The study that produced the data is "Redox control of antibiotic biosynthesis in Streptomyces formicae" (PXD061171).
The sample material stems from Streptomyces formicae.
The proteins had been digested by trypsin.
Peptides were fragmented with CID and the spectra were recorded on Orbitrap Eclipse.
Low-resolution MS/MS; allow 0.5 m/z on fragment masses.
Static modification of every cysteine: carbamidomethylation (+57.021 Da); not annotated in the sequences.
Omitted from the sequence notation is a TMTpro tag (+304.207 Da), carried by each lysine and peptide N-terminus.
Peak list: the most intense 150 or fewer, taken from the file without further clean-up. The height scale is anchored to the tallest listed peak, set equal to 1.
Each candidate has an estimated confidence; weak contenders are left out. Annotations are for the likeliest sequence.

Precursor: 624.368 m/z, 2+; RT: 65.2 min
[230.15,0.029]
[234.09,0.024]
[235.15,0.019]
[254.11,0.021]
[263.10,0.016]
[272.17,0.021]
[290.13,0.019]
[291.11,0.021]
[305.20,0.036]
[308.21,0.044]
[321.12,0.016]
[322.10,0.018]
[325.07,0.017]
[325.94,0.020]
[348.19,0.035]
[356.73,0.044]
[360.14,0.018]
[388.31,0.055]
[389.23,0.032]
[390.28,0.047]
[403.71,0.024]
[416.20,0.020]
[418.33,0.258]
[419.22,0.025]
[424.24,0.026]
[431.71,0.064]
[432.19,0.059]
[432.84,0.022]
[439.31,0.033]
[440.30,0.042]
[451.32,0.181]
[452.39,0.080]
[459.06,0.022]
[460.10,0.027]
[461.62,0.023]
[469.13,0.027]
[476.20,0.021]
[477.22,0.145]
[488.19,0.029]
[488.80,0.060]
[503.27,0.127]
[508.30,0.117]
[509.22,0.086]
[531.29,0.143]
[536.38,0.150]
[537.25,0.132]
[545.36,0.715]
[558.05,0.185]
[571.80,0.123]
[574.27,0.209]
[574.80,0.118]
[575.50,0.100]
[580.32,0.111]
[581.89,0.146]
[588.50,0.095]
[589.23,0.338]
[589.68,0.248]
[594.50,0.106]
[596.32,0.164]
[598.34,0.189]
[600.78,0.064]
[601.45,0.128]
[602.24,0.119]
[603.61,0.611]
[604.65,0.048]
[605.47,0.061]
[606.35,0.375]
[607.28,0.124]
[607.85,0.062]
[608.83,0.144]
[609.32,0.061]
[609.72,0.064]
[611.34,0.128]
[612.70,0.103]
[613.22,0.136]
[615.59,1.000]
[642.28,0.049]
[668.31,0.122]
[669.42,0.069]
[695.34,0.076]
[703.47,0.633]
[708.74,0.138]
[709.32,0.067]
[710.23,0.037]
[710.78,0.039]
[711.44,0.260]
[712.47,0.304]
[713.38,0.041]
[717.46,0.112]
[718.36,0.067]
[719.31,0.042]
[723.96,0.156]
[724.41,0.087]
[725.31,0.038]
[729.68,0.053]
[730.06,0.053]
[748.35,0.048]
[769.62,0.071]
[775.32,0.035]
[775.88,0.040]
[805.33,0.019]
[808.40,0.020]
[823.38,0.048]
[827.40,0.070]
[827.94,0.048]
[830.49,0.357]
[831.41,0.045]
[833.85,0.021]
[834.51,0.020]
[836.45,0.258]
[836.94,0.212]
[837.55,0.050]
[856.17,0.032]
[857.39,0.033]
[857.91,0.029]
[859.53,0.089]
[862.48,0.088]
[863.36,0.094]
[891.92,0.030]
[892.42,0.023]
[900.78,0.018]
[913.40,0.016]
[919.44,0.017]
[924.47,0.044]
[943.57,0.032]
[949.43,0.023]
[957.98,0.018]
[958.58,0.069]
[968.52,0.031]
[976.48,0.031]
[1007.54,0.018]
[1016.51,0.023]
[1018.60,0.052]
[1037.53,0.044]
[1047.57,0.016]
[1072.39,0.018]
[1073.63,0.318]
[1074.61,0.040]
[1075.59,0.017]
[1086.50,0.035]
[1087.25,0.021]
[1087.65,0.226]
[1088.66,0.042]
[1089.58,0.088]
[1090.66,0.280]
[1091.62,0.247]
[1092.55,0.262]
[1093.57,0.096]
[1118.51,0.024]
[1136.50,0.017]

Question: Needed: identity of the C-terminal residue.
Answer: It is arginine (R).

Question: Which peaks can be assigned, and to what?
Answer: y2-H2O at 272.17 | y2 at 290.13 | y3 at 389.23 | a1 at 390.28 | b1 at 418.33 | b1 isotope at 419.22 | b2 at 531.29 | y5 at 545.36 | b3 at 588.50 | precursor-H2O++ at 615.59 | b4 at 703.47 | y7 at 717.46 | y7 isotope at 718.36 | y8 at 830.49 | y8 isotope at 831.41 | b6 at 859.53 | b7 at 958.58 | b8 at 1073.63 | b8 isotope at 1074.61

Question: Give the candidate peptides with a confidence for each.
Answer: LIGDGVVDR
Estimated probability: 0.99
Close rivals: n/a

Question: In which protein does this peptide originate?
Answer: Probable bifunctional transcriptional activator/DNA repair enzyme AlkA (KY5_6766, A0A291QJY6), residues 92 to 100.

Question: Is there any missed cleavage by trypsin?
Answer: Missed sites: 0.